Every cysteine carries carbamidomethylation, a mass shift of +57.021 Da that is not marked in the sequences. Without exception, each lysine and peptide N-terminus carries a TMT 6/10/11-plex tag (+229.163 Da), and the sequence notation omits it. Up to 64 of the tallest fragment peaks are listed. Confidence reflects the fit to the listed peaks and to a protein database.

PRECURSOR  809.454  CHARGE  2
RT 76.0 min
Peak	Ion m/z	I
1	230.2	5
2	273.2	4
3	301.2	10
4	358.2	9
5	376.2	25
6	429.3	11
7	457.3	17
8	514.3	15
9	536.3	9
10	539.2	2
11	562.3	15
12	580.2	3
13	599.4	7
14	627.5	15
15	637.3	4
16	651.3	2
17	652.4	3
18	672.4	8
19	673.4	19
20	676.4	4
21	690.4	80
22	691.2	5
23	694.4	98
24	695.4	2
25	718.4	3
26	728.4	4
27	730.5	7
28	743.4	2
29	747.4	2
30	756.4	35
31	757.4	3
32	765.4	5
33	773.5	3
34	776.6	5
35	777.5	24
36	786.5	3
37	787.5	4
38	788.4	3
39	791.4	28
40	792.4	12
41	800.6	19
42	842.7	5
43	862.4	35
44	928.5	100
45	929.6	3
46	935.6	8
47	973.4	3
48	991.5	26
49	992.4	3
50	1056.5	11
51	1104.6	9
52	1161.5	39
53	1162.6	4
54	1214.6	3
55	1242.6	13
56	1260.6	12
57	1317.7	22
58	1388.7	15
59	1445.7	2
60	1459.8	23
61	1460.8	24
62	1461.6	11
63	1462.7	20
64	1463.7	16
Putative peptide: AGVGIEGDQWK, 99%
Chemical formula: C67[13C]8H118N16[15N]2O21 | Theoretical neutral mass: 1616.8928 Da | Cleavages seen: 9 of 10 | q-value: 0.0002 | Source protein: Bifunctional 3'-5' exonuclease/ATP-dependent helicase WRN (WRN, Q14191) | Protein positions: 136-146 | Residues the ladder does not order: G7-D8
Annotated peaks: b8 (928.5) | y3 (690.4) | y8 (1161.5) | b6 (756.4) | y5 (862.4) | y6 (991.5) | y1 (376.2) | y10 (1317.7) | y3-17 (673.4) | parent-18^2 (800.6) | b3 (457.3) | y2 (562.3) | b4 (514.3) | b5 (627.5) | b10 (1242.6) | y9 (1260.6) | b9 (1056.5) | a3 (429.3) | b1 (301.2) | b2 (358.2) | y7 (1104.6) | y3-18 (672.4) | a5 (599.4) | y3+i (691.2) | a6 (728.4) | y4-18 (787.5) | a1 (273.2) | y8+i (1162.6) | y6+i (992.4) | a10 (1214.6) | y6-18 (973.4) | b6+i (757.4) | b8+i (929.6)

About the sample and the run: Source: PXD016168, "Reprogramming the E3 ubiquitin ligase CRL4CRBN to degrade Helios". This sample is of Homo sapiens origin. Sample details: run type: fraction series; strain: Jurkat; material: cells; health: T-cell acute lymphoblastic leukemia cell line; time: 4 hours; tmt channels: vehicle (DMSO) x3, ALV1 1 µM, ALV2 1 µM; fraction: 4. For digestion, trypsin was used. The fragmentation method was CID, and the measurements were made on Orbitrap Fusion Lumos. The fragment scans are low resolution (about ±0.5 m/z).